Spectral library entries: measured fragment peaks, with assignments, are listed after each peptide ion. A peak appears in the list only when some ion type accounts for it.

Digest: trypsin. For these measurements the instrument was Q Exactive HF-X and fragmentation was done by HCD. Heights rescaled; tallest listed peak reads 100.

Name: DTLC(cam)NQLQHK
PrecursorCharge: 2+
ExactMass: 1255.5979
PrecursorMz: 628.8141
peaks:
  - mz: 110.07
    intensity: 21
    label: "imm(H)"
  - mz: 129.10
    intensity: 69
    label: "y1-H2O"
  - mz: 130.09
    intensity: 23
    label: "y1-NH3"
  - mz: 133.05
    intensity: 21
    label: "imm(C(cam))"
  - mz: 147.11
    intensity: 46
    label: "y1"
  - mz: 189.09
    intensity: 42
    label: "a2"
  - mz: 199.07
    intensity: 19
    label: "b2-H2O"
  - mz: 217.08
    intensity: 59
    label: "b2"
  - mz: 266.16
    intensity: 22
    label: "y2-H2O"
  - mz: 274.13
    intensity: 11
    label: "LC(cam) internal"
  - mz: 275.08
    intensity: 8
    label: "C(cam)N internal"
  - mz: 284.18
    intensity: 58
    label: "y2"
  - mz: 312.16
    intensity: 61
    label: "b3-H2O"
  - mz: 330.17
    intensity: 16
    label: "b3"
  - mz: 394.23
    intensity: 18
    label: "y3-H2O"
  - mz: 395.21
    intensity: 17
    label: "y3-NH3"
  - mz: 403.15
    intensity: 11
    label: "C(cam)NQ internal"
  - mz: 412.24
    intensity: 21
    label: "y3"
  - mz: 455.72
    intensity: 14
    label: "y7-NH3++"
  - mz: 464.23
    intensity: 44
    label: "y7++"
  - mz: 512.26
    intensity: 8
    label: "y8-NH3++"
  - mz: 520.78
    intensity: 58
    label: "y8++"
  - mz: 525.32
    intensity: 24
    label: "y4"
  - mz: 619.81
    intensity: 29
    label: "precursor-H2O++"
  - mz: 636.36
    intensity: 10
    label: "y5-NH3"
  - mz: 653.38
    intensity: 12
    label: "y5"
  - mz: 750.40
    intensity: 12
    label: "y6-NH3"
  - mz: 767.43
    intensity: 61
    label: "y6"
  - mz: 910.43
    intensity: 23
    label: "y7-NH3"
  - mz: 927.46
    intensity: 100
    label: "y7"
  - mz: 1040.55
    intensity: 30
    label: "y8"
Match confidence: secure

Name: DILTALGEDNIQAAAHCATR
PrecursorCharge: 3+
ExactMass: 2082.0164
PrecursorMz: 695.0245
peaks:
  - mz: 145.10
    intensity: 5
    label: "TA-CO internal"
  - mz: 157.14
    intensity: 37
    label: "AL-CO internal"
  - mz: 173.09
    intensity: 10
    label: "TA internal"
  - mz: 175.12
    intensity: 13
    label: "y1"
  - mz: 185.13
    intensity: 28
    label: "AL internal"
  - mz: 187.07
    intensity: 6
    label: "GE internal"
  - mz: 187.15
    intensity: 8
    label: "LT-CO internal"
  - mz: 197.13
    intensity: 12
    label: "LT-H2O internal"
  - mz: 201.13
    intensity: 100
    label: "a2"
  - mz: 215.14
    intensity: 16
    label: "LT internal"
  - mz: 229.12
    intensity: 86
    label: "b2"
  - mz: 230.08
    intensity: 5
    label: "DN internal"
  - mz: 242.15
    intensity: 18
    label: "IQ internal"
  - mz: 268.17
    intensity: 18
    label: "LTA-H2O internal"
  - mz: 286.18
    intensity: 9
    label: "LTA internal"
  - mz: 300.16
    intensity: 7
    label: "LGE internal"
  - mz: 342.21
    intensity: 22
    label: "b3"
  - mz: 347.21
    intensity: 6
    label: "y3"
  - mz: 416.14
    intensity: 6
    label: "GEDN internal"
  - mz: 425.24
    intensity: 25
    label: "b4-H2O"
  - mz: 443.26
    intensity: 14
    label: "b4"
  - mz: 450.22
    intensity: 15
    label: "y4"
  - mz: 496.28
    intensity: 35
    label: "b5-H2O"
  - mz: 514.29
    intensity: 13
    label: "b5"
  - mz: 578.30
    intensity: 10
    label: "y11++"
  - mz: 587.28
    intensity: 26
    label: "y5"
  - mz: 635.81
    intensity: 13
    label: "y12++"
  - mz: 658.32
    intensity: 30
    label: "y6"
  - mz: 700.33
    intensity: 9
    label: "y13++"
  - mz: 720.33
    intensity: 13
    label: "y14-NH3++"
  - mz: 728.84
    intensity: 59
    label: "y14++"
  - mz: 729.35
    intensity: 71
    label: "y7"
  - mz: 776.88
    intensity: 7
    label: "y15-NH3++"
  - mz: 785.39
    intensity: 35
    label: "y15++"
  - mz: 800.39
    intensity: 48
    label: "y8"
  - mz: 820.91
    intensity: 22
    label: "y16++"
  - mz: 871.43
    intensity: 22
    label: "y17++"
  - mz: 927.98
    intensity: 6
    label: "y18++"
  - mz: 928.46
    intensity: 67
    label: "y9"
  - mz: 1041.54
    intensity: 10
    label: "y10"
  - mz: 1270.61
    intensity: 7
    label: "y12"
Match confidence: secure

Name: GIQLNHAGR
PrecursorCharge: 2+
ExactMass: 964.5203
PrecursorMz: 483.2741
peaks:
  - mz: 101.07
    intensity: 40
    label: "imm(Q)"
  - mz: 110.07
    intensity: 13
    label: "imm(H)"
  - mz: 112.09
    intensity: 5
    label: "imm(R-NH3)"
  - mz: 143.12
    intensity: 100
    label: "a2"
  - mz: 171.12
    intensity: 30
    label: "b2"
  - mz: 175.12
    intensity: 19
    label: "y1"
  - mz: 214.16
    intensity: 6
    label: "IQ-CO internal"
  - mz: 232.14
    intensity: 13
    label: "y2"
  - mz: 242.15
    intensity: 7
    label: "IQ internal"
  - mz: 277.65
    intensity: 5
    label: "y5++"
  - mz: 299.18
    intensity: 37
    label: "b3"
  - mz: 303.18
    intensity: 19
    label: "y3"
  - mz: 334.19
    intensity: 6
    label: "y6++"
  - mz: 389.71
    intensity: 52
    label: "y7-NH3++"
  - mz: 398.22
    intensity: 21
    label: "y7++"
  - mz: 440.24
    intensity: 26
    label: "y4"
  - mz: 454.76
    intensity: 5
    label: "y8++"
  - mz: 474.76
    intensity: 9
    label: "precursor-NH3++"
  - mz: 537.26
    intensity: 10
    label: "y5-NH3"
  - mz: 554.29
    intensity: 57
    label: "y5"
  - mz: 650.35
    intensity: 5
    label: "y6-NH3"
  - mz: 667.37
    intensity: 59
    label: "y6"
  - mz: 778.41
    intensity: 18
    label: "y7-NH3"
  - mz: 795.43
    intensity: 44
    label: "y7"
Match confidence: secure

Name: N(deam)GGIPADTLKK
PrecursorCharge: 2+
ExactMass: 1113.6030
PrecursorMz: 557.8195
peaks:
  - mz: 129.10
    intensity: 27
    label: "y1-H2O"
  - mz: 130.09
    intensity: 8
    label: "y1-NH3"
  - mz: 147.11
    intensity: 15
    label: "y1"
  - mz: 173.06
    intensity: 7
    label: "b2"
  - mz: 212.07
    intensity: 4
    label: "b3-H2O"
  - mz: 228.14
    intensity: 4
    label: "GGI internal"
  - mz: 230.08
    intensity: 54
    label: "b3"
  - mz: 284.13
    intensity: 5
    label: "PAD internal"
  - mz: 315.17
    intensity: 47
    label: "a4"
  - mz: 343.17
    intensity: 10
    label: "b4"
  - mz: 385.18
    intensity: 4
    label: "PADT internal"
  - mz: 386.74
    intensity: 15
    label: "y7++"
  - mz: 489.35
    intensity: 4
    label: "y4"
  - mz: 498.26
    intensity: 8
    label: "PADTL internal"
  - mz: 626.36
    intensity: 6
    label: "PADTLK internal"
  - mz: 675.42
    intensity: 4
    label: "y6"
  - mz: 754.46
    intensity: 4
    label: "y7-H2O"
  - mz: 772.47
    intensity: 100
    label: "y7"
Match confidence: secure